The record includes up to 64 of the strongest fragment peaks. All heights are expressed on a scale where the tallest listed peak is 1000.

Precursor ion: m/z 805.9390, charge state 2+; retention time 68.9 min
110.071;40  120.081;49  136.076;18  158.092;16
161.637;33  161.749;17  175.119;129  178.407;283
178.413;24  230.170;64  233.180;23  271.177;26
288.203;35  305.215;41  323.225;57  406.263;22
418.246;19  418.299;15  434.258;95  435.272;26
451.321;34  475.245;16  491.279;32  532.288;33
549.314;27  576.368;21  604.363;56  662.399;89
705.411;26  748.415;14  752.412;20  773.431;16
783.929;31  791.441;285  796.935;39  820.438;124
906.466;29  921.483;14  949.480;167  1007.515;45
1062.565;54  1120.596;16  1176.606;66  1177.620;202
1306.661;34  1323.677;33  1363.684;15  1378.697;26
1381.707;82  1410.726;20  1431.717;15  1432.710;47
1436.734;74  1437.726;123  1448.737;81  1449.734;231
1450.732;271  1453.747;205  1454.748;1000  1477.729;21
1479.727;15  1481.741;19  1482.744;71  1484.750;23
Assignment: [TMTpro]-EGLTDEINFLR (0.99)
Chemical formula: C65[13C]7H116N16[15N]2O23
Calculated monoisotopic mass: 1609.8636 Da
Mass error: -0.1 ppm
Share of listed intensity explained: 37%
Bonds covered: 10 of 10
Source protein: Keratin, type II cytoskeletal 8 (KRT8, P05787)
Measured neutral mass: 1609.863 Da
Peptide ends: one end was not made by the enzyme
Ion assignments: {"y6": 791.441, "y10": 1177.620, "b6": 949.480, "y1": 175.119, "b5": 820.438, "b1": 434.258, "y5": 662.399, "b8": 1176.606, "b3": 604.363, "b7": 1062.565, "F immonium": 120.081, "y8": 1007.515, "tag ion": 305.215, "parent-H2O++": 796.935, "y2": 288.203, "y4-NH3": 532.288, "b9": 1323.677, "b2": 491.279, "y7": 906.466, "y4": 549.314, "y2-NH3": 271.177, "b4": 705.411, "y3": 435.272, "a1": 406.263, "a3": 576.368, "y3-NH3": 418.246, "y1-NH3": 158.092, "y6-H2O": 773.431, "y9": 1120.596, "a6": 921.483}

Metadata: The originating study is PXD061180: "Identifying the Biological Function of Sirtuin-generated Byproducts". organism=Homo sapiens. Recorded for this sample: strain: HCT116; material: cell lysate; extract: soluble fraction after 48-58 °C heat gradient; multiplexed treatments: water control, O-acetyl-ADP-ribose, ADP-ribose, nicotinamide, NAD, AMP (1 mM each). The protein sample was treated with trypsin for digestion. How were the spectra acquired? On Orbitrap Fusion Lumos, using HCD.